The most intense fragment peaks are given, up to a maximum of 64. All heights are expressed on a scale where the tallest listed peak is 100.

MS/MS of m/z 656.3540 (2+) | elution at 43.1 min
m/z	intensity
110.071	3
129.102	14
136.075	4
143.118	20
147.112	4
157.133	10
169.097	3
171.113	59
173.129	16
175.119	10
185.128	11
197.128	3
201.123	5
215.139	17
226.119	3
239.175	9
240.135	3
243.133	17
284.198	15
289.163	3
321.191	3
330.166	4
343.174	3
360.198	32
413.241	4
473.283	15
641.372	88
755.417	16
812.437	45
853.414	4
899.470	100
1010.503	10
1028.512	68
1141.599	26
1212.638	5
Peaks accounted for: {"y1 +R": 175.119, "y2 +N": 289.163, "y3 +A": 360.198, "y4 +I": 473.283, "y6 +PA": 641.372, "y6²⁺": 321.191, "y7 +N": 755.417, "y8 +G": 812.437, "y9 +S": 899.470, "y10 +E": 1028.512, "y11 +L": 1141.599, "y12 +A": 1212.638, "b2 +VA": 171.113, "b3 +L": 284.198, "b4 +E": 413.241, "y3-NH3": 343.174, "y10-H2O": 1010.503, "a2": 143.118, "int(AL-CO)": 157.133, "int(PA)": 169.097, "int(AL)": 185.128, "int(LE-CO)": 215.139, "int(LE)": 243.133, "int(LES)": 330.166}
Hits:
1. VALESGNPAIANR: near certain, 99%
Theoretical neutral mass: 1310.6943 Da
From protein: Phenylalanine ammonia-lyase (LOC101243656, A0A3Q7IPA2)
Protein positions: 634-646

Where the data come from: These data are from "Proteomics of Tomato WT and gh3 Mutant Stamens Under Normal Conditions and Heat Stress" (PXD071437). The sample analysed here came from Solanum lycopersicum. Experimental condition: strain: Micro-Tom; material: stamens from 10 mm floral buds. The digesting enzyme was trypsin. The instrument used was Q Exactive.